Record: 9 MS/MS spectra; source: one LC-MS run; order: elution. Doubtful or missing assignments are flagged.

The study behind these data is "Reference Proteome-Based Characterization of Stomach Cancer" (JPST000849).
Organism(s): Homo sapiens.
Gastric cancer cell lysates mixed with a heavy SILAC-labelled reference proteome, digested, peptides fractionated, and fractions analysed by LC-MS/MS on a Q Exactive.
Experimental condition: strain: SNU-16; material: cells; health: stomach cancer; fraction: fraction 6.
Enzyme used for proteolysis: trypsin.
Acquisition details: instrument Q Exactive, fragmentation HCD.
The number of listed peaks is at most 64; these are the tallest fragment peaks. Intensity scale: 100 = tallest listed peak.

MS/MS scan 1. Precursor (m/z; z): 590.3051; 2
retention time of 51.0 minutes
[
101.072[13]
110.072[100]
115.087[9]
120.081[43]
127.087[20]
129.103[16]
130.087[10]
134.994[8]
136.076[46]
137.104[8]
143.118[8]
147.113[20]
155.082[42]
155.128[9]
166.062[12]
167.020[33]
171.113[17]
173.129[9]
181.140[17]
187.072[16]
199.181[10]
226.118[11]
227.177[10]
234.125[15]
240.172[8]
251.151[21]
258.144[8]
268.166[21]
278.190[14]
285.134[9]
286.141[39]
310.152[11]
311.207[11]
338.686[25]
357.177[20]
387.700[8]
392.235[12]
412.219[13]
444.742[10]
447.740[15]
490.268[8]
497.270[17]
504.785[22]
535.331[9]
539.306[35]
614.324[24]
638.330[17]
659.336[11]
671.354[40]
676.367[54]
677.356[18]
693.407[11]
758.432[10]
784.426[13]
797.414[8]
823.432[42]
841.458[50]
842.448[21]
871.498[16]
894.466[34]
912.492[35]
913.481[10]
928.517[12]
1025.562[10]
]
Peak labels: 181.140 is y1; 278.190 is y2; 392.235 is y3; 539.306 is y4; 676.367 is y5; 338.686 is y5++; 823.432 is y6; 412.219 is y6++; 894.466 is y7; 447.740 is y7++; 497.270 is y8++; 187.072 is b2; 286.141 is b3; 357.177 is b4; 659.336 is y5-NH3; 258.144 is a3; 143.118 is int(VA-CO); 171.113 is int(VA); 285.134 is int(FH); 110.072 is imm. H; 120.081 is imm. F
Best hit: ADVAFHFNPR(+6)
Est. probability: 99%
PTMs: a heavy SILAC label on R10 | Monoisotopic mass: 1178.5928 Da | Neutral mass: 1178.596 Da | Residues the ladder does not order: A1-D2

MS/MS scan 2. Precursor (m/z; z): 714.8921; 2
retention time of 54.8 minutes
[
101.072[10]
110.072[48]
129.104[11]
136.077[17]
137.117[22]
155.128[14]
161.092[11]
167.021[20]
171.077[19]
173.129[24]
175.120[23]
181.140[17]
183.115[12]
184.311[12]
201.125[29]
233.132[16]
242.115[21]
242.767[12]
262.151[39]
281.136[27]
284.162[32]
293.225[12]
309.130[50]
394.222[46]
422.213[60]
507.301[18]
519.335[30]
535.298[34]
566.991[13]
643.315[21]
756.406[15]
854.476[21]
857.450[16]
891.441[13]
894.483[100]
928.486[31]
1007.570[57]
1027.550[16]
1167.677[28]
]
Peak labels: 181.140 is y1; 519.335 is y4; 894.483 is y7; 1007.570 is y8; 309.130 is b4; 422.213 is b5; 535.298 is b6; 281.136 is a4; 394.222 is a5; 507.301 is a6; 101.072 is imm. Q; 110.072 is imm. H; 136.077 is imm. Y
Best hit: GGGHILPYDQPLR(+6)
Est. probability: 80%
Neutral mass: 1427.770 Da

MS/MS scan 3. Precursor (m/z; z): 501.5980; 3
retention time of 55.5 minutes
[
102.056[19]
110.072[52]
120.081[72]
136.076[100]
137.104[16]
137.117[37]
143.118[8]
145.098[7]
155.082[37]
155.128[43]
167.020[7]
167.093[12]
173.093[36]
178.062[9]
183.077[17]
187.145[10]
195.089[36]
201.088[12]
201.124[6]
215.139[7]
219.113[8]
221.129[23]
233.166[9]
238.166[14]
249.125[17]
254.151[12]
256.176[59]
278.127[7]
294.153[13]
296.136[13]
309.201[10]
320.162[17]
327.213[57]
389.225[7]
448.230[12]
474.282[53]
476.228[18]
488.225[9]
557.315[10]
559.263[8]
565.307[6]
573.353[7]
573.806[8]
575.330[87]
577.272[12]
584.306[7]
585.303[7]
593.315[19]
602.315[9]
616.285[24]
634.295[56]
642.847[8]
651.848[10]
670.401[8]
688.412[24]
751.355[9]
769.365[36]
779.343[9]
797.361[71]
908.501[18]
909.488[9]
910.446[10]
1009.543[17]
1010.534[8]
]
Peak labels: 155.128 is y1; 256.176 is y2; 327.213 is y3; 474.282 is y4; 575.330 is y5; 688.412 is y6; 908.501 is y8; 1009.543 is y9; 573.806 is y10++; 602.315 is y11++; 651.848 is y12++; 201.088 is b2; 137.117 is y1-H2O; 238.166 is y2-H2O; 309.201 is y3-H2O; 557.315 is y5-H2O; 670.401 is y6-H2O; 593.315 is y11-H2O++; 642.847 is y12-H2O++; 183.077 is b2-H2O; 476.228 is b5-H2O; 577.272 is b6-H2O; 634.295 is b7-H2O; 797.361 is b8-H2O; 910.446 is b9-H2O; 102.056 is a1; 173.093 is a2; 167.093 is int(GH-CO); 187.145 is int(LT-CO); 195.089 is int(GH); 215.139 is int(LT); 219.113 is int(FA); 221.129 is int(TF-CO); 249.125 is int(TF); 278.127 is int(GHT-H2O); 296.136 is int(GHT); 320.162 is int(TFA); 110.072 is imm. H; 120.081 is imm. F; 136.076 is imm. Y
Best hit: EAVGHTGYLTFATK(+8)
Est. probability: 99%
PTMs: a heavy SILAC label on K14 | Monoisotopic mass: 1501.7656 Da | Neutral mass: 1501.772 Da | Residues the ladder does not order: E1-A2, G7-Y8

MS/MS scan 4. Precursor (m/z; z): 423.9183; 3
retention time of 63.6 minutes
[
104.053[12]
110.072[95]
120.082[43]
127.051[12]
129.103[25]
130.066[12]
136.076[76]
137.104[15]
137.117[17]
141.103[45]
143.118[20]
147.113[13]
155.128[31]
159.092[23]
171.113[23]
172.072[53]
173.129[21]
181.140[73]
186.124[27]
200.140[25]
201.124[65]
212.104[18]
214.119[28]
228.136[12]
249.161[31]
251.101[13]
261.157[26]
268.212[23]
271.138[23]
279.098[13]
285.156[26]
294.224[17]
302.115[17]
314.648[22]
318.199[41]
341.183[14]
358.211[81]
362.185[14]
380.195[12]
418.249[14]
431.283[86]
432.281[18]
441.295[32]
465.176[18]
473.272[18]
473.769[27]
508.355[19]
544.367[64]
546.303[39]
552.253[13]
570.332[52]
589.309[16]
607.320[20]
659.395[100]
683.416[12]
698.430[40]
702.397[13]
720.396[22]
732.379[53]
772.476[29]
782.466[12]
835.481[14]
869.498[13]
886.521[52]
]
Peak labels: 181.140 is y1; 318.199 is y2; 431.283 is y3; 544.367 is y4; 659.395 is y5; 772.476 is y6; 886.521 is y7; 171.113 is b2; 285.156 is b3; 869.498 is y7-NH3; 143.118 is a2; 110.072 is imm. H
Best hit: LGNVNIDIIHR(+6)
Est. probability: 99%
PTMs: a heavy SILAC label on R11 | Monoisotopic mass: 1268.7296 Da | Neutral mass: 1268.733 Da | Residues the ladder does not order: L1-G2

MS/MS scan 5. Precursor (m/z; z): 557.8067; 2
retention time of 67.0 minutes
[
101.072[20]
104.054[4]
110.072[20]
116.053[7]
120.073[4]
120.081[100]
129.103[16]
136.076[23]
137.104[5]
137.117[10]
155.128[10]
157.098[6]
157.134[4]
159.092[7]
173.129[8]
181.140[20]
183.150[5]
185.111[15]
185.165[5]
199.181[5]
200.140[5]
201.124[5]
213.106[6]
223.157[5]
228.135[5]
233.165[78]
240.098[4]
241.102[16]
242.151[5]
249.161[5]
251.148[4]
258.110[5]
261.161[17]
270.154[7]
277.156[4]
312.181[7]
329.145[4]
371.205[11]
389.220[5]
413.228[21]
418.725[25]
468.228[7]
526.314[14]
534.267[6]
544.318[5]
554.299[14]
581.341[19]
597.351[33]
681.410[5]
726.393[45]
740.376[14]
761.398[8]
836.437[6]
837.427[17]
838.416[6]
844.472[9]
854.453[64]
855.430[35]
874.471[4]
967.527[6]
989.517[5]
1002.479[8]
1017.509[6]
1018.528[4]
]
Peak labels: 181.140 is y1; 312.181 is y2; 413.228 is y3; 526.314 is y4; 597.351 is y5; 726.393 is y6; 854.453 is y7; 261.161 is b2; 389.220 is b3; 836.437 is y7-H2O; 837.427 is y7-NH3; 418.725 is y7-H2O++; 371.205 is b3-H2O; 233.165 is a2; 240.098 is int(QE-H2O); 242.151 is int(LQ); 258.110 is int(QE); 329.145 is int(QEA); 101.072 is imm. Q; 104.054 is imm. M; 120.081 is imm. F
Best hit: FLQEALTMR(+6)
Est. probability: 99%
PTMs: a heavy SILAC label on R9 | Monoisotopic mass: 1113.5948 Da | Neutral mass: 1113.599 Da | Residues the ladder does not order: F1-L2

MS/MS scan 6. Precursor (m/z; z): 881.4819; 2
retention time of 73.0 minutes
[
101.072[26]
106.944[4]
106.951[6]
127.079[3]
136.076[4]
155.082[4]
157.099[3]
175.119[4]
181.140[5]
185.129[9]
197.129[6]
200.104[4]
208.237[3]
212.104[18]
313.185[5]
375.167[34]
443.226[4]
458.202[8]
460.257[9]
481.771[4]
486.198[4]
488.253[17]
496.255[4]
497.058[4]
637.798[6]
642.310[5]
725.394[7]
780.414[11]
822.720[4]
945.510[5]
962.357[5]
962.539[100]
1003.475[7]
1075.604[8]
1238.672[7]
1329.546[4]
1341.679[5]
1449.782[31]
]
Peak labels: 181.140 is y1; 962.539 is y8; 481.771 is y8++; 1238.672 is y10; 1449.782 is y12; 725.394 is y12++; 185.129 is b2; 313.185 is b3; 945.510 is y8-NH3; 780.414 is y13-H2O++; 200.104 is int(AQ); 212.104 is int(PN); 375.167 is int(PNY); 488.253 is int(PNYI); 101.072 is imm. Q; 136.076 is imm. Y
Best hit: IAQPNYIPTQQDVLR(+6)
Est. probability: 75%
Neutral mass: 1760.949 Da

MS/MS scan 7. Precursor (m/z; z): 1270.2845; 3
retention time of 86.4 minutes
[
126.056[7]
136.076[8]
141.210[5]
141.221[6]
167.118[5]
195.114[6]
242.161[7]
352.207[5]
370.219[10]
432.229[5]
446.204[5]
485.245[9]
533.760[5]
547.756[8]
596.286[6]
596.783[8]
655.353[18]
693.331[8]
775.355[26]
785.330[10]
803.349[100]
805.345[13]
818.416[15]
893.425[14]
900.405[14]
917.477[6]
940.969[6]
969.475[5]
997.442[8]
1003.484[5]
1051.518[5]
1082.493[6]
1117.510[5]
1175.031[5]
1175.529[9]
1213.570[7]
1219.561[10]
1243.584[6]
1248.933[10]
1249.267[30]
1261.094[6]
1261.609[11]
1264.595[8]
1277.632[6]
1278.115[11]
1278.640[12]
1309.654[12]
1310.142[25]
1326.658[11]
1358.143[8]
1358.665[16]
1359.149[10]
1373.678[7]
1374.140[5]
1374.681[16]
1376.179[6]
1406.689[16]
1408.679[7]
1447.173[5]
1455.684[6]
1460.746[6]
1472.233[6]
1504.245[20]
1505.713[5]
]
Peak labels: 242.161 is y2; 370.219 is y3; 485.245 is y4; 655.353 is y6; 818.416 is y7; 917.477 is y8; 1460.746 is y13; 940.969 is y17++; 969.475 is y18++; 1261.094 is y23++; 1309.654 is y24++; 1358.143 is y25++; 1406.689 is y26++; 446.204 is b4; 803.349 is b7; 900.405 is b8; 997.442 is b9; 547.756 is b10++; 596.286 is b11++; 693.331 is b13++; 1117.510 is b21++; 1175.031 is b22++; 352.207 is y3-H2O; 1277.632 is y24-CH4SO++; 785.330 is b7-H2O; 775.355 is a7; 1264.595 is precursor-NH3+++; 167.118 is int(PP-CO); 195.114 is int(PP); 136.076 is imm. Y; 596.783 is b11++ isotope; 1175.529 is b22++ isotope
Best hit: YGPQYGHPPPPPPPPEYGPHADSPVLM(ox)VYGLDQSK(+8)
Est. probability: 99%
PTMs: oxidation on M27 and a heavy SILAC label on K35 | Monoisotopic mass: 3807.8123 Da | Neutral mass: 3807.832 Da | Residues the ladder does not order: Y1-Q4, Y5-H7, P14-Y17, P19-A21, S23-M27, G30-L31, S34-K35

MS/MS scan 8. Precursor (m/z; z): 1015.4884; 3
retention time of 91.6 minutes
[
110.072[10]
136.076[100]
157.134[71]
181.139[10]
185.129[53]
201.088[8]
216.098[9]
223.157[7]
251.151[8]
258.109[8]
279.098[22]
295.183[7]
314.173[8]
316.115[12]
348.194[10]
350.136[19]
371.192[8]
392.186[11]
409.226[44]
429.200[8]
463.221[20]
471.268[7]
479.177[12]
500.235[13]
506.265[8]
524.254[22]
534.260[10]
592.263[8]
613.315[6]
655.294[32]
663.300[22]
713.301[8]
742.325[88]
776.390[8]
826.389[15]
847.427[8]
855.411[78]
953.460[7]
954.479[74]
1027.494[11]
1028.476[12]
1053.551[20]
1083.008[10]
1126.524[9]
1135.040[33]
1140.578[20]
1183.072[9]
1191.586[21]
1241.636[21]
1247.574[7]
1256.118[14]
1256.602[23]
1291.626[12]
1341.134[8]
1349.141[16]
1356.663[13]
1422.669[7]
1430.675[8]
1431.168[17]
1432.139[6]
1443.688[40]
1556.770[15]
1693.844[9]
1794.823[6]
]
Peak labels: 181.139 is y1; 295.183 is y2; 409.226 is y3; 524.254 is y4; 655.294 is y5; 742.325 is y6; 855.411 is y7; 954.479 is y8; 1053.551 is y9; 1140.578 is y10; 1241.636 is y11; 1356.663 is y12; 1443.688 is y13; 1556.770 is y14; 1693.844 is y15; 847.427 is y15++; 1027.494 is y18++; 1135.040 is y20++; 1191.586 is y21++; 1256.118 is y22++; 1291.626 is y23++; 1349.141 is y24++; 1430.675 is y25++; 185.129 is b2; 348.194 is b3; 463.221 is b4; 534.260 is b5; 663.300 is b6; 776.390 is b7; 953.460 is y17-NH3++; 1083.008 is y19-NH3++; 1126.524 is y20-NH3++; 1183.072 is y21-NH3++; 1247.574 is y22-NH3++; 157.134 is a2; 506.265 is a5; 201.088 is int(AE); 216.098 is int(SQ); 223.157 is int(HI-CO); 251.151 is int(HI); 279.098 is int(YD); 314.173 is int(AEL); 316.115 is int(DAE); 350.136 is int(YDA); 392.186 is int(LYD); 429.200 is int(DAEL); 479.177 is int(YDAE); 110.072 is imm. H; 136.076 is imm. Y; 1431.168 is y25++ isotope
Best hit: ALYDAELSQMQTHISDTSVVLSMDNNR(+6)
Est. probability: 99%
PTMs: a heavy SILAC label on R27 | Monoisotopic mass: 3043.4322 Da | Neutral mass: 3043.443 Da | Residues the ladder does not order: A1-L2, S8-Q9, M10-T12

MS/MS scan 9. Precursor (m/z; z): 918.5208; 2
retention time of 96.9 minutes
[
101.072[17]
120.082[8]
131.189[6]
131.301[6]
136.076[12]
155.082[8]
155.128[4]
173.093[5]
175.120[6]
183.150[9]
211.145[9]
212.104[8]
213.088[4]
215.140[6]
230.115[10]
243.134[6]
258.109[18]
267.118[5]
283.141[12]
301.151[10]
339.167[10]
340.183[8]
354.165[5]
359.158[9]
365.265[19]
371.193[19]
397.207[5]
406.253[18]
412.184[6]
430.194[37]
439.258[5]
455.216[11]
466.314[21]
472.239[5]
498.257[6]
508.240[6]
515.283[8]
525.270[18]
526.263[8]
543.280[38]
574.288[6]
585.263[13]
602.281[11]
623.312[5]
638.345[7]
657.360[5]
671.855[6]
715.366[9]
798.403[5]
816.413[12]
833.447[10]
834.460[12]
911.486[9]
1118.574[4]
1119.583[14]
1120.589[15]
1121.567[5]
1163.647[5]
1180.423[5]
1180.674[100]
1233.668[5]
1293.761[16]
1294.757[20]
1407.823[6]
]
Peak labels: 155.128 is y1; 365.265 is y3; 466.314 is y4; 1180.674 is y10; 1293.761 is y11; 173.093 is b2; 301.151 is b3; 430.194 is b4; 543.280 is b5; 1163.647 is y10-NH3; 155.082 is b2-H2O; 283.141 is b3-H2O; 412.184 is b4-H2O; 525.270 is b5-H2O; 515.283 is a5; 183.150 is int(IP-CO); 211.145 is int(IP); 212.104 is int(TQ-H2O); 215.140 is int(IT); 230.115 is int(TQ); 243.134 is int(EL); 258.109 is int(QE); 359.158 is int(TQE); 371.193 is int(QEL); 455.216 is int(PIED); 472.239 is int(TQEL); 602.281 is int(PIEDF); 715.366 is int(PIEDFI); 101.072 is imm. Q; 120.082 is imm. F; 1294.757 is y11 isotope
Best hit: ATQELIPIEDFITPLK(+8)
Est. probability: 99%
PTMs: a heavy SILAC label on K16 | Monoisotopic mass: 1835.0172 Da | Neutral mass: 1835.027 Da | Residues the ladder does not order: A1-T2, P7-I12, P14-L15